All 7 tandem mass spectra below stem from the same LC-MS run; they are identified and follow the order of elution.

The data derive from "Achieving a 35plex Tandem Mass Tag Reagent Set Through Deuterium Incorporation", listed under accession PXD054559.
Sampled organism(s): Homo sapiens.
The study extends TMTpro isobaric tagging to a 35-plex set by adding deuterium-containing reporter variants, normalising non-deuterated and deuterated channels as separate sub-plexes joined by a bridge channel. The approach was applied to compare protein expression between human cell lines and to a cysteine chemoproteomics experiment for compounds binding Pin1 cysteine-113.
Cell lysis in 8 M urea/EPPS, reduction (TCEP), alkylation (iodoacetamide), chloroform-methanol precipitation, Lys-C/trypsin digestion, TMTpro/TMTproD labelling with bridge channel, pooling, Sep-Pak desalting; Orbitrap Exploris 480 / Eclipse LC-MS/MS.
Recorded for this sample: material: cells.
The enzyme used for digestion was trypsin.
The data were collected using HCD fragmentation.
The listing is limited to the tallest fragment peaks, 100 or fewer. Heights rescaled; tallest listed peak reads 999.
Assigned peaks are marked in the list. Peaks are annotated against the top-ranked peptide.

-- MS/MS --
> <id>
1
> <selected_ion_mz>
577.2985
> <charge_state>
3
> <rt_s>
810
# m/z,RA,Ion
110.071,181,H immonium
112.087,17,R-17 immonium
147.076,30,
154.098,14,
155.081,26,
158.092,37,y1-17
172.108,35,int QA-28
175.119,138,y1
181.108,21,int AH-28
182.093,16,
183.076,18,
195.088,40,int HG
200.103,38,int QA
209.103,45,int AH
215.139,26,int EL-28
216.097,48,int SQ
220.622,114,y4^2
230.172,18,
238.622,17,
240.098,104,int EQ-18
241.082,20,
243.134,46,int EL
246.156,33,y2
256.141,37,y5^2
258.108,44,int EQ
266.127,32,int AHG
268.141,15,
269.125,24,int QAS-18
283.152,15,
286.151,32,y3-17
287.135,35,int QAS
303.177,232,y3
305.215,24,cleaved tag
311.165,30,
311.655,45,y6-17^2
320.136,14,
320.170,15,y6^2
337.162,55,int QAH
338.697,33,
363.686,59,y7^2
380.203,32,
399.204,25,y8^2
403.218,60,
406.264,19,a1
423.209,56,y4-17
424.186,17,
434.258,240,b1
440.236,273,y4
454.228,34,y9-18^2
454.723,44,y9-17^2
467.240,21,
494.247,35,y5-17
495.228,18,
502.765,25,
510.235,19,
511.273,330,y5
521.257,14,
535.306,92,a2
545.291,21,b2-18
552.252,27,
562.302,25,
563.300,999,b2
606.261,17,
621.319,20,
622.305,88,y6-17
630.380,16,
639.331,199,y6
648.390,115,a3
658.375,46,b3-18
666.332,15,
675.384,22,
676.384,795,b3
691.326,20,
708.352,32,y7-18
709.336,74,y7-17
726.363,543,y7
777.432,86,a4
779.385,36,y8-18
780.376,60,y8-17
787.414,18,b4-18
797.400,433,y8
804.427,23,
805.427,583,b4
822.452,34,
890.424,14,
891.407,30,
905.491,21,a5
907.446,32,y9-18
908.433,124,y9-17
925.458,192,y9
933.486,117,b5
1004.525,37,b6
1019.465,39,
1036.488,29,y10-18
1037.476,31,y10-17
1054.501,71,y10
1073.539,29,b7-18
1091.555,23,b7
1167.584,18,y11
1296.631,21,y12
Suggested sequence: (+304.21)-EELEQASQAHGAR (prob. 0.99)
Chemical formula: C65[13C]7H117N21[15N]2O26; Theoretical neutral mass: 1728.8716 Da; Precursor mass error: +1.2 ppm; Intensity explained: 91%; Protein's organism: Homo sapiens

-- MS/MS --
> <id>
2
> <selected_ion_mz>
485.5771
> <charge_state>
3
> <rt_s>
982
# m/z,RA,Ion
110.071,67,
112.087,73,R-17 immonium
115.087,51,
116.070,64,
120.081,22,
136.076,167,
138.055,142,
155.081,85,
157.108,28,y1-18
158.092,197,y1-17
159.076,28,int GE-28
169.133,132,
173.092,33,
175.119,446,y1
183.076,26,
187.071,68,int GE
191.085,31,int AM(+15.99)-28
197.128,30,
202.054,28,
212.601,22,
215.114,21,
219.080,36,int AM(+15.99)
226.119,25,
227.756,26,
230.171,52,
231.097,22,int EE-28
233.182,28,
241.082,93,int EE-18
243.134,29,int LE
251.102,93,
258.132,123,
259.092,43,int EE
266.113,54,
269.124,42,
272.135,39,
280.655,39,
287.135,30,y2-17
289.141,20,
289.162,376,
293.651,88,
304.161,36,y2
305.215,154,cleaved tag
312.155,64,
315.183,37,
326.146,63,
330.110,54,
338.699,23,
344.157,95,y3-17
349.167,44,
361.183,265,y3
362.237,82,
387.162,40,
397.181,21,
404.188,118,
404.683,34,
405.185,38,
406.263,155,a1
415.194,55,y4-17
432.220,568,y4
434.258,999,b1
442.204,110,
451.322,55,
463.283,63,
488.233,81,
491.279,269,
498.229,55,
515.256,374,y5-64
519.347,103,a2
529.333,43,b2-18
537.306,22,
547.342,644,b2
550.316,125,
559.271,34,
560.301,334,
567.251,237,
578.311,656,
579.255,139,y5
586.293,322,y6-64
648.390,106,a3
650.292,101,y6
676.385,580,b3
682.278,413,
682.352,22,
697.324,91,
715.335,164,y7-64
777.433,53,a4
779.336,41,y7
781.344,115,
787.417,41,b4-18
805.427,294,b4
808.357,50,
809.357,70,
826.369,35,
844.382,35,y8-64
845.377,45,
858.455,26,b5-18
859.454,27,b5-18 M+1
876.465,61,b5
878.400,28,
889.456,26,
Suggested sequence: (+304.21)-ELEEAM(+15.99)AGER (prob. 0.99)
Chemical formula: C53[13C]7H100N14[15N]2O23S; Theoretical neutral mass: 1453.7043 Da; Precursor mass error: +3.5 ppm; Intensity explained: 55%; Protein's organism: Homo sapiens

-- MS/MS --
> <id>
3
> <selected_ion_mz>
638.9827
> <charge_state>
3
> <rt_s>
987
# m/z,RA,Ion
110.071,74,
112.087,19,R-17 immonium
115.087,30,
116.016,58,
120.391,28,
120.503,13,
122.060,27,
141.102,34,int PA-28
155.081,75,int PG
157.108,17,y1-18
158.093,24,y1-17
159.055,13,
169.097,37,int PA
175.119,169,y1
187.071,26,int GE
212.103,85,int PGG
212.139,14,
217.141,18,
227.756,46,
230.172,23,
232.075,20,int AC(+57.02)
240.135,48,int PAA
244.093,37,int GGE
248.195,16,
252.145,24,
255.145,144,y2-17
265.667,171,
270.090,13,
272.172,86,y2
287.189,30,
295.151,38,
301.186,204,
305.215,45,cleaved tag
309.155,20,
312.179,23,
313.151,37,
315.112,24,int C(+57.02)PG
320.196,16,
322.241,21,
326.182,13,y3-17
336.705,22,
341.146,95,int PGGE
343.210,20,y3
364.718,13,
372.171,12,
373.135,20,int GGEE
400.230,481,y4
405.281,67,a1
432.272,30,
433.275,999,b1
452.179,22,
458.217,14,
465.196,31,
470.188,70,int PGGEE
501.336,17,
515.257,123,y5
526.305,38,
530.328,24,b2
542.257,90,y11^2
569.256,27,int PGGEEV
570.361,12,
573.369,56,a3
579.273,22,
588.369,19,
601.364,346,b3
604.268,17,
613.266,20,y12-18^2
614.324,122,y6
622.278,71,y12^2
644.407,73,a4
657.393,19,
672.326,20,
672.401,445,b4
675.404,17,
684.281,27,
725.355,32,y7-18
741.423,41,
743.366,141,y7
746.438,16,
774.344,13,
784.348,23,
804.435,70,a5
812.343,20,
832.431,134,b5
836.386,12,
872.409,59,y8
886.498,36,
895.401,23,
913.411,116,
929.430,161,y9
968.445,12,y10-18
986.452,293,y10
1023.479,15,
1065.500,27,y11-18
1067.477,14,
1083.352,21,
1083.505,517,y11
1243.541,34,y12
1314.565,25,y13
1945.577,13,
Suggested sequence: (+304.21)-QPAAC(+57.02)PGGEEVDGAPR (prob. 0.99)
Chemical formula: C73[13C]7H128N22[15N]2O28S; Theoretical neutral mass: 1913.9226 Da; Precursor mass error: +1.9 ppm; Intensity explained: 77%; Protein's organism: Homo sapiens

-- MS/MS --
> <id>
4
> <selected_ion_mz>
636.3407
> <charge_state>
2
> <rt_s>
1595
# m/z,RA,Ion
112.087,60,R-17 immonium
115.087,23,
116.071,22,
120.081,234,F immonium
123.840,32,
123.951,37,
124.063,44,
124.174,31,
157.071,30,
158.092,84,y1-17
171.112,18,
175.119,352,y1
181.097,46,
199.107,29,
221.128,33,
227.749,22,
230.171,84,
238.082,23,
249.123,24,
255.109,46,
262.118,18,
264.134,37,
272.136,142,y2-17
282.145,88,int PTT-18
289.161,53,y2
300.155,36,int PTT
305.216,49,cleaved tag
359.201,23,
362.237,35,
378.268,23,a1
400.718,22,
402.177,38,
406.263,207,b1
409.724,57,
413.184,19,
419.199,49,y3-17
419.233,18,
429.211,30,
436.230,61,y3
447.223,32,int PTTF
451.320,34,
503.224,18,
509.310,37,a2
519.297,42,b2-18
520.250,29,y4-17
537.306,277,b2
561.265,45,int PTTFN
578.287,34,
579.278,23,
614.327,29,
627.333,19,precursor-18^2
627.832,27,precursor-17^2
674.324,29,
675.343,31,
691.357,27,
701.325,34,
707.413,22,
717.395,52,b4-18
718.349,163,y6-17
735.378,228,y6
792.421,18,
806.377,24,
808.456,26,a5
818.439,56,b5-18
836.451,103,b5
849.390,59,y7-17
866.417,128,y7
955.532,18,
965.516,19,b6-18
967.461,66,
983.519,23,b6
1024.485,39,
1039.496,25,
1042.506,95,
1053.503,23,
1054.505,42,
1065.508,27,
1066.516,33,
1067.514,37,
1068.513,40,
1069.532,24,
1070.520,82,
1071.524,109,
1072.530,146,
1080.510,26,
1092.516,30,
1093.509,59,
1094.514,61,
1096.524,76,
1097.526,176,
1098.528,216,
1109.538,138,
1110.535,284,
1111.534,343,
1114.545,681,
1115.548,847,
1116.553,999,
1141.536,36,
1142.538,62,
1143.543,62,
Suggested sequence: (+304.21)-TMPTTFNR (prob. 0.99)
Chemical formula: C49[13C]7H91N13[15N]2O16S; Theoretical neutral mass: 1270.6664 Da; Precursor mass error: +0.3 ppm; Intensity explained: 32%; Protein's organism: Homo sapiens

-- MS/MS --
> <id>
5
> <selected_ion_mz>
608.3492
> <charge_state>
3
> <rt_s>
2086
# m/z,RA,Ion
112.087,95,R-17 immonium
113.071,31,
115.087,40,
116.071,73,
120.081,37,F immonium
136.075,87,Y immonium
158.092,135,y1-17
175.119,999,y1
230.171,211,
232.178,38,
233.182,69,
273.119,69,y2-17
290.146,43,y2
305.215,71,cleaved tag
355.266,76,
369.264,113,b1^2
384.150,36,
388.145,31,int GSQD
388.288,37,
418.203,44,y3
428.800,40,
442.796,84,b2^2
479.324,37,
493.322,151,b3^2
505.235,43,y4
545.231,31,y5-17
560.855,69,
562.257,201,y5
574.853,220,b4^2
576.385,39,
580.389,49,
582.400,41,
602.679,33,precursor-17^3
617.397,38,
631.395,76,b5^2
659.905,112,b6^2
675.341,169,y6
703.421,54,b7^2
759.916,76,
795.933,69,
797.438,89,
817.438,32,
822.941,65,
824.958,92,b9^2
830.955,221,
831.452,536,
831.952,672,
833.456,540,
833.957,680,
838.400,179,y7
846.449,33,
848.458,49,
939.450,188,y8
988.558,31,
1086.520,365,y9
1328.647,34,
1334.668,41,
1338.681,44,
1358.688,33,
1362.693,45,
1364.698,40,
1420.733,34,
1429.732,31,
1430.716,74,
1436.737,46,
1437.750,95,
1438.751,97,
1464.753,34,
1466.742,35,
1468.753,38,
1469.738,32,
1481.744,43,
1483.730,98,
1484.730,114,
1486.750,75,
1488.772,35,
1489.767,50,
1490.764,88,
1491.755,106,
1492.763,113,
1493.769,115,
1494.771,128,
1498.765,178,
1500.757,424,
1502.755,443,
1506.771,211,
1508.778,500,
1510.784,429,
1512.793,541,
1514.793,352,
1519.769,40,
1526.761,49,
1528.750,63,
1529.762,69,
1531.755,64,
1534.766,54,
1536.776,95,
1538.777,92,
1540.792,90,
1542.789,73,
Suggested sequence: (+304.21)-K(+304.21)FTYLGSQDR (prob. 0.99)
Chemical formula: C70[13C]14H133N17[15N]4O23; Theoretical neutral mass: 1822.0234 Da; Precursor mass error: +1.3 ppm; Intensity explained: 28%; Protein's organism: Homo sapiens

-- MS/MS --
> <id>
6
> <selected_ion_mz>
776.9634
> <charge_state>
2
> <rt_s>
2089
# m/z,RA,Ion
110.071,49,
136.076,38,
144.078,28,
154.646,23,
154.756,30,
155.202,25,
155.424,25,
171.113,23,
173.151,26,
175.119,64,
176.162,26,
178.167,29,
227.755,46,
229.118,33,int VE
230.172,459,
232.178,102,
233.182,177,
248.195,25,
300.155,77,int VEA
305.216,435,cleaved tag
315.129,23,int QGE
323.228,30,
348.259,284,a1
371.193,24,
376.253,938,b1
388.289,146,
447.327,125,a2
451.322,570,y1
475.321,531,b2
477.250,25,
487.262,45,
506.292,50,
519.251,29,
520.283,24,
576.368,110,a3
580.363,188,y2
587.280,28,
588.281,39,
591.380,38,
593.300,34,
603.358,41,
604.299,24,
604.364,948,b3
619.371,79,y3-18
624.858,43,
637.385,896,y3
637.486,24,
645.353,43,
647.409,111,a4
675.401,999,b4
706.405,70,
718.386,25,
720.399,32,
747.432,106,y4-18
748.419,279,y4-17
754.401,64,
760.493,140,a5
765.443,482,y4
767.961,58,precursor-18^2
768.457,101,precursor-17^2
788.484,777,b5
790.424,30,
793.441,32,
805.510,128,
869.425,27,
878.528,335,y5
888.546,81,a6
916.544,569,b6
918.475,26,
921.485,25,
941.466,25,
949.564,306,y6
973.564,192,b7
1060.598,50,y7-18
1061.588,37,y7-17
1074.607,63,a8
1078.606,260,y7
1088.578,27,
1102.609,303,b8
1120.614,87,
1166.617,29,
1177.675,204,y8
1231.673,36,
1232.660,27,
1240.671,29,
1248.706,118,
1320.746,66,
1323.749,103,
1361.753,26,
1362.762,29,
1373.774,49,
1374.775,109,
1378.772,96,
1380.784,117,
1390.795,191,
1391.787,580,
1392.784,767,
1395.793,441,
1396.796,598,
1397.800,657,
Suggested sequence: (+304.21)-AVEALQGEK(+304.21) (prob. 0.99)
Chemical formula: C56[13C]14H119N13[15N]4O21; Theoretical neutral mass: 1551.9118 Da; Precursor mass error: +0.3 ppm; Intensity explained: 62%; Protein's organism: Homo sapiens

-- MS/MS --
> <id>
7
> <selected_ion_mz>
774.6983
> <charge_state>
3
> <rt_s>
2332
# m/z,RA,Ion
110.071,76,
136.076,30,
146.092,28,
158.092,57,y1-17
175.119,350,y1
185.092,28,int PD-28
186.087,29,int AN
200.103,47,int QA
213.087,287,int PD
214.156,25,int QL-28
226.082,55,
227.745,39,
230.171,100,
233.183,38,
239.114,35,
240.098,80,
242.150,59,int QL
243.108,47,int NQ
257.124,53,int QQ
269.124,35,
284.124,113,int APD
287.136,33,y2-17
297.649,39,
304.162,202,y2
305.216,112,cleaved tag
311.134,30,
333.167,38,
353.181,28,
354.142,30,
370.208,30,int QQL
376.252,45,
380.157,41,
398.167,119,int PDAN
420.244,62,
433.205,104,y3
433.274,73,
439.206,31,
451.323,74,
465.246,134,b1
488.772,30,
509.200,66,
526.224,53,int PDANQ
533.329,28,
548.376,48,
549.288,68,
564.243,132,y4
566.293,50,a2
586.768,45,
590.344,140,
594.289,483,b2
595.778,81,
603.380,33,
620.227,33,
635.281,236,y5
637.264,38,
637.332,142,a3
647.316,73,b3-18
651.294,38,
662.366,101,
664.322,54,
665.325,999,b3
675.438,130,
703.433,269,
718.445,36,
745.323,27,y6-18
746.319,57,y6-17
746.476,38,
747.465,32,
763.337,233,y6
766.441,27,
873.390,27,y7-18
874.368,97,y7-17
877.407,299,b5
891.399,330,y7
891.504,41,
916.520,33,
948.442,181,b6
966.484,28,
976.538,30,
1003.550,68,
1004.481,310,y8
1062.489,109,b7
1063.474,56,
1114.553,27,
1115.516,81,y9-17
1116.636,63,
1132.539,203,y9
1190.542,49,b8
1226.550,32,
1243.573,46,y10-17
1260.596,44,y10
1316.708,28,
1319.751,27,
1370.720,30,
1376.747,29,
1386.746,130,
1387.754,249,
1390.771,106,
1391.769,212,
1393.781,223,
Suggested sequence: (+304.21)-C(+57.02)EAPDANQQLQQAMEER (prob. 0.99)
Chemical formula: C87[13C]7H153N27[15N]2O35S2; Theoretical neutral mass: 2321.0701 Da; Precursor mass error: +1.3 ppm; Intensity explained: 62%; Protein's organism: Homo sapiens